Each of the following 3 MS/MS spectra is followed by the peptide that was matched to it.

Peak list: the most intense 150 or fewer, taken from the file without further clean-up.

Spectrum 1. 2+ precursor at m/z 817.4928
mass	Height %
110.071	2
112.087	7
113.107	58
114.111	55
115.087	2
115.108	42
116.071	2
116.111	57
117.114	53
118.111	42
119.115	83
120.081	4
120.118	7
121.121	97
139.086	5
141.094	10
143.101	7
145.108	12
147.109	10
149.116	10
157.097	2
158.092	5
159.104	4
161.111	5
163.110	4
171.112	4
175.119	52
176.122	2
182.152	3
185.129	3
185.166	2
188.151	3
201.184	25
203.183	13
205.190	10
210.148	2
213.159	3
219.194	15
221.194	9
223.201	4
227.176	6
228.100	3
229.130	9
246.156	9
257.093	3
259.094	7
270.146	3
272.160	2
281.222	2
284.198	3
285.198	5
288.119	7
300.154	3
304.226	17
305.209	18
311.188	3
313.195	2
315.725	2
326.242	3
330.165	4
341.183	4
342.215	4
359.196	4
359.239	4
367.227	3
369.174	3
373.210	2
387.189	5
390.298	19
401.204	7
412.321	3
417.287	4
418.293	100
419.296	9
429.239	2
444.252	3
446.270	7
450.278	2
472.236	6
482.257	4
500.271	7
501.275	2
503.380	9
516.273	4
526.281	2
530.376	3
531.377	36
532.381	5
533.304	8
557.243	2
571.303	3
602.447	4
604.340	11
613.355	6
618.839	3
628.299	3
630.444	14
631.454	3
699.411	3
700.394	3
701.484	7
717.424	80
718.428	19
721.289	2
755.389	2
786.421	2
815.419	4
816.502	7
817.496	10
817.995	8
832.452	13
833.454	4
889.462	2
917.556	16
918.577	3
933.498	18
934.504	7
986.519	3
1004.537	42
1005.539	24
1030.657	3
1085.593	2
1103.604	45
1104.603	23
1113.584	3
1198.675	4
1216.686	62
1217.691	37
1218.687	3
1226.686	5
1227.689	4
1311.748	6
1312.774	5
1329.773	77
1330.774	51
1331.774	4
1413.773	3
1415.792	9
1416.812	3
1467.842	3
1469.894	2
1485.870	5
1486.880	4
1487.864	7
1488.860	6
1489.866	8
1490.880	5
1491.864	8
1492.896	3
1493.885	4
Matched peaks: 175.119 is y1 | 246.156 is y2 | 359.239 is y3 | 446.270 is y4 | 533.304 is y5 | 604.340 is y6 | 717.424 is y7 | 832.452 is y8 | 933.498 is y9 | 1004.537 is y10 | 1103.604 is y11 | 1216.686 is y12 | 418.293 is b1 | 531.377 is b2 | 630.444 is b3 | 701.484 is b4 | 917.556 is b6 | 158.092 is y1-17 | 229.130 is y2-17 | 342.215 is y3-17 | 429.239 is y4-17 | 516.273 is y5-17 | 699.411 is y7-18 | 700.394 is y7-17 | 815.419 is y8-17 | 986.519 is y10-18 | 1085.593 is y11-18 | 1198.675 is y12-18 | 390.298 is a1 | 503.380 is a2 | 602.447 is a3 | 817.496 is precursor^2 | 171.112 is int. VA | 185.129 is int. LA | 185.166 is int. LV-28 | 213.159 is int. LV | 272.160 is int. VAT | 284.198 is int. LVA | 288.119 is int. ATD | 300.154 is int. DLA | 330.165 is int. TDL | 387.189 is int. VATD | 401.204 is int. ATDL | 112.087 is imm R-17 | 113.107 is reporter | 114.111 is reporter | 115.108 is reporter | 116.111 is reporter | 117.114 is reporter | 118.111 is reporter | 119.115 is reporter | 120.118 is reporter | 121.121 is reporter | 176.122 is y1 M+1 | 419.296 is b1 M+1 | 532.381 is b2 M+1 | 718.428 is y7 M+1 | 817.995 is precursor^2 M+1 | 833.454 is y8 M+1 | 934.504 is y9 M+1 | 1005.539 is y10 M+1 | 1104.603 is y11 M+1 | 1217.691 is y12 M+1 | 1218.687 is y12 M+2
Top hit: [+304.2054]-LLVATDLASSLAR
P(correct): 99%
Elemental formula: C65[13C]7H128N19[15N]O22; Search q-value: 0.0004; Source protein: isoleucine--tRNA ligase (PHATRDRAFT_17198, B7FRF4); Taxon: Phaeodactylum tricornutum

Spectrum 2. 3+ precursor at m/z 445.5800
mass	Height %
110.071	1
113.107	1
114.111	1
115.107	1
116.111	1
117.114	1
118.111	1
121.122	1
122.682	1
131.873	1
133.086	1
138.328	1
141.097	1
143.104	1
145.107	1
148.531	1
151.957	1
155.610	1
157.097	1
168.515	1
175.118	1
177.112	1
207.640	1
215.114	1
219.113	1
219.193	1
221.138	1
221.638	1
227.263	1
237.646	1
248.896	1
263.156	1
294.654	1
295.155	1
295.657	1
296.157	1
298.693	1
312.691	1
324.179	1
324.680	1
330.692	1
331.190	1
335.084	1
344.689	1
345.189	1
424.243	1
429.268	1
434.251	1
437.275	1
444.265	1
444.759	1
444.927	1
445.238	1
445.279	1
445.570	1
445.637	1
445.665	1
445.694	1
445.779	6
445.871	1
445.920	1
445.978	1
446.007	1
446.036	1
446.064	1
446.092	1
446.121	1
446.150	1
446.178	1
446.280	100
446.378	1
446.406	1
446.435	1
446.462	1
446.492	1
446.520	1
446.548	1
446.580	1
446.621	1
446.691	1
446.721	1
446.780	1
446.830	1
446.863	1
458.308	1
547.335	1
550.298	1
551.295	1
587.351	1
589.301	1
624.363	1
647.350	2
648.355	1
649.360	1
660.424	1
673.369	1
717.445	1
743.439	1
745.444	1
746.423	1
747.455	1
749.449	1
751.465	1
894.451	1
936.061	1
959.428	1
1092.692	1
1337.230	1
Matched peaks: 175.118 is y1 | 550.298 is y4 | 647.350 is y5 | 324.179 is y5^2 | 746.423 is y6 | 221.638 is b1^2 | 589.301 is b2 | 295.155 is b2^2 | 344.689 is b3^2 | 424.243 is precursor-64^3 | 110.071 is imm H | 113.107 is reporter | 114.111 is reporter | 115.107 is reporter | 116.111 is reporter | 117.114 is reporter | 118.111 is reporter | 121.122 is reporter | 295.657 is b2^2 M+1 | 296.157 is b2^2 M+2 | 324.680 is y5^2 M+1 | 345.189 is b3^2 M+1 | 648.355 is y5 M+1 | 649.360 is y5 M+2
Top hit: [+304.2054]-HM[+15.9949]VPFVER
P(correct): 90%
Elemental formula: C53[13C]7H95N16[15N]O15S; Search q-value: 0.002; Source protein: Methionine synthase (METH, B7GBG7); Taxon: Phaeodactylum tricornutum

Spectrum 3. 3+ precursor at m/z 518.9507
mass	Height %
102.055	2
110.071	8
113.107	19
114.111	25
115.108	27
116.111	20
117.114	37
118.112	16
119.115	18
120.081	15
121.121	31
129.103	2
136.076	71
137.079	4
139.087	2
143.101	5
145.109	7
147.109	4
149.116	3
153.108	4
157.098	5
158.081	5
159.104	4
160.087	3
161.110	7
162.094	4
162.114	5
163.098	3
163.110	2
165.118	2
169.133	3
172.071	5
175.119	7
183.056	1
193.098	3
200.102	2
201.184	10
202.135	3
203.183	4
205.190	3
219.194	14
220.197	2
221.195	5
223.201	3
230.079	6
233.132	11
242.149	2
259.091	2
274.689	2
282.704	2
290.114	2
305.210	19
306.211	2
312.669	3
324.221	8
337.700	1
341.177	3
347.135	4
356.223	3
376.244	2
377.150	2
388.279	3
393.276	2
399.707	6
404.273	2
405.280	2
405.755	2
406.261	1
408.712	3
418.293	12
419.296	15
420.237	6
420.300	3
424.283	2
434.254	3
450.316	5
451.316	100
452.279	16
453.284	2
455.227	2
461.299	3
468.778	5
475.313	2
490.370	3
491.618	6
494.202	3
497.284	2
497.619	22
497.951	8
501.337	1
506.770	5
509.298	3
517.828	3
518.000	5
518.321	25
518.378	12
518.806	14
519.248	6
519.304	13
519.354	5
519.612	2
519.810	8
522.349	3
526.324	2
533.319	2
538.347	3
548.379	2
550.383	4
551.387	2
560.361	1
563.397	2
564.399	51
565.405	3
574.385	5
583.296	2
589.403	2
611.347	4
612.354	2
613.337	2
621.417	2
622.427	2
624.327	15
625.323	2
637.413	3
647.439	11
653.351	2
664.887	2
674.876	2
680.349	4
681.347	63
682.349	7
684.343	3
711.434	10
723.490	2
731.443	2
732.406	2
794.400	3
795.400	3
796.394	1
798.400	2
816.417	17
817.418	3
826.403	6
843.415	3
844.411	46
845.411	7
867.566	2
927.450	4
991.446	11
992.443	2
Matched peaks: 451.316 is y1 | 564.399 is y2 | 282.704 is y2^2 | 711.434 is y3 | 356.223 is y3^2 | 452.279 is b1 | 509.298 is b2 | 624.327 is b3 | 681.347 is b4 | 844.411 is b5 | 991.446 is b6 | 647.439 is y3-64 | 324.221 is y3-64^2 | 826.403 is b5-18 | 927.450 is b6-64 | 424.283 is a1 | 653.351 is a4 | 816.417 is a5 | 497.619 is precursor-64^3 | 136.076 is imm Y | 305.210 is intact tag | 113.107 is reporter | 114.111 is reporter | 115.108 is reporter | 116.111 is reporter | 117.114 is reporter | 118.112 is reporter | 119.115 is reporter | 121.121 is reporter | 137.079 is imm Y M+1 | 306.211 is intact tag M+1 | 453.284 is b1 M+1 | 497.951 is precursor-64^3 M+1 | 565.405 is y2 M+1 | 682.349 is b4 M+1 | 817.418 is a5 M+1 | 845.411 is b5 M+1 | 992.443 is b6 M+1
Top hit: [+304.2054]-FGDGYM[+15.9949]IK[+304.2054]
P(correct): 99%
Elemental formula: C57[13C]14H111N15[15N]2O19S; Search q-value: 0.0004; Source protein: 40S ribosomal protein S3 (PTTT1_LOCUS48899, A0A8J9X6S6); Taxon: Phaeodactylum tricornutum

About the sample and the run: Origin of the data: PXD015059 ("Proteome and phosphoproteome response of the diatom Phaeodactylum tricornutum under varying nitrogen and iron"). The sample was sourced from Phaeodactylum tricornutum. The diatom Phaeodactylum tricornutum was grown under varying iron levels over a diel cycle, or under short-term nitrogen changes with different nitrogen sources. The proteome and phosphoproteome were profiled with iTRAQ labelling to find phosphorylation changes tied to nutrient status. The sample: material: cells. Protease for the digest: trypsin. Data acquired on LTQ Orbitrap Velos.